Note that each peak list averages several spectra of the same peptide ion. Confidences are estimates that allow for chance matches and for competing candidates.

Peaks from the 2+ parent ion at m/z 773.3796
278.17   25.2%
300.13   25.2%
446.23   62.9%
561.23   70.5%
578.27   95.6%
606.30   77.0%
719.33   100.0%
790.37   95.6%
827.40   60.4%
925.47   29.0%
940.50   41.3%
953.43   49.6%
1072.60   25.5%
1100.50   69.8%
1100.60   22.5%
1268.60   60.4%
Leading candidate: Q[Gln->pyro-Glu]VSNGHIAYFPAMK
Chance of being right: 0.90
Competing matches: -
Modified residues: cyclisation to pyroglutamate on Q1
Chemical formula: C71H104N18O19S
Calculated mass: 1544.7446 Da
Share of listed intensity explained: 87%
Protein: Nck-associated protein 1 (Nckap1, P55161)
Location: 799-812
Species: Rattus norvegicus
Fragment matches: 278.17 is y2; 446.23 is y4; 827.40 is y7; 940.50 is y8; 606.30 is b6; 719.33 is b7; 790.37 is b8; 953.43 is b9; 1100.50 is b10; 1268.60 is b12; 578.27 is a6; 925.47 is a9; 1072.60 is a10

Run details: Organism of origin: Rattus norvegicus. Precursor fragmentation: CID. Expect fragment mass errors of up to 0.5 m/z.